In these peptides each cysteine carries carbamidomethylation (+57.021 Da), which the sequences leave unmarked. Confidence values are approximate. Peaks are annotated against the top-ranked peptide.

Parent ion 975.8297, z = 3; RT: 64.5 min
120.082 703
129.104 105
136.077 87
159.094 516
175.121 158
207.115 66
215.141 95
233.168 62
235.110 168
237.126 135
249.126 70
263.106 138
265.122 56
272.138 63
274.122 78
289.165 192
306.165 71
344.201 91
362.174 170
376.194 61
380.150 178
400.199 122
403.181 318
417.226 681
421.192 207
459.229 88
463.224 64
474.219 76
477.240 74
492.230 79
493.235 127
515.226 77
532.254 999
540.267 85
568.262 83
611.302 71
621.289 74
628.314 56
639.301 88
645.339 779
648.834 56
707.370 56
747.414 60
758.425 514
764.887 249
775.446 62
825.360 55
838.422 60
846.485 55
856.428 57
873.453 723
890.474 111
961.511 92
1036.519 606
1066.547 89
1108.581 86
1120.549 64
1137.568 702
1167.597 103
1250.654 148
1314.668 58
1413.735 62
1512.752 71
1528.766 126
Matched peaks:
F immonium 120.082
Y immonium 136.077
W immonium 159.094
y1 175.121
a2 207.115
int(LT) 215.141
b2 235.110
int(TY-28) 237.126
int(TF) 249.126
int(DF) 263.106
int(TY) 265.122
y2-17 272.138
int(SW) 274.122
y2 289.165
int(FVD) 362.174
int(DFL) 376.194
int(TYD) 380.150
y3-17 400.199
b3-18 403.181
y3 417.226
b3 421.192
int(TFVD) 463.224
b8(2+) 477.240
int(SWFA) 492.230
int(LTYD) 493.235
y4-17 515.226
y4 532.254
a4 540.267
b4 568.262
a5 611.302
b5-18 621.289
y5-17 628.314
b5 639.301
y5 645.339
b11-18(2+) 648.834
b12(2+) 707.370
y6 758.425
b13(2+) 764.887
b7 825.360
b14(2+) 838.422
y7-17 856.428
y7 873.453
y8 1036.519
b9 1066.547
y9-17 1120.549
y9 1137.568
b10 1167.597
y10 1250.654
b11 1314.668
b12 1413.735
y12 1512.752
b13 1528.766
Top hit: FSWFAGEKLTFVDFLTYDILDQNR
Assignment confidence: confident
Other contenders: none in contention
Mods: none | Elemental formula: C139H197N31O39 | Monoisotopic mass: 2924.4385 Da | Share of listed intensity explained: 92% | Bonds covered: 21 of 23 | Measured neutral mass: 2924.467 Da | Order not fixed by the main ion series: F1-S2, G6-E7

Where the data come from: The sample material stems from Homo sapiens. Peptides were generated by digestion with trypsin. Method used for fragmentation: HCD.